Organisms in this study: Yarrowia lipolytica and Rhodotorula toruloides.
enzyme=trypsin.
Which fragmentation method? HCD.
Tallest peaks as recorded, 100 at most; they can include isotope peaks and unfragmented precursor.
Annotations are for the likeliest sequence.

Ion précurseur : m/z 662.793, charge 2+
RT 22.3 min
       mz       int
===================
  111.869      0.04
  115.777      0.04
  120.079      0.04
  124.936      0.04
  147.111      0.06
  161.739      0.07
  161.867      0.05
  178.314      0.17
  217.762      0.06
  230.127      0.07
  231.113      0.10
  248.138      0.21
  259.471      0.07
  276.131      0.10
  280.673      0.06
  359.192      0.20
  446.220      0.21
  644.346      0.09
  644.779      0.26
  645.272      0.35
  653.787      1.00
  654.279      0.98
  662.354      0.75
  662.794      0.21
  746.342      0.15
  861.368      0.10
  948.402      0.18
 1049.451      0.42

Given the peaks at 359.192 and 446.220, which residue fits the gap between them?
It works out to 87.028, which fits serine (S) (residue mass 87.032).

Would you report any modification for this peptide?
No reportable modification.

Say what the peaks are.
147.111 y1+; 359.192 y3+; 446.220 y4+; 746.342 y6+; 861.368 y7+; 948.402 y8+; 1049.451 y9+; 276.131 b2+; 248.138 a2+; 653.787 precursor-H2O++; 654.279 precursor-NH3++; 662.794 precursor++; 120.079 F immonium

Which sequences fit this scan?
QFTSDYHSPDK
Est. probability: 99%
Other contenders: nothing close

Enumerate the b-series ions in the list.
b2.

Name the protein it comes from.
RHTO0S14e03554g1_1 (RHTO0S_14e03554g, A0A061BBU3, Rhodotorula toruloides), residues 449 to 459; it is shared, with other genes numbering 2.

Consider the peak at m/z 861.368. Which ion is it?
The ion y7+ gives the peak at m/z 861.368; it corresponds to the last 7 residues (DYHSPDK), charge 1+.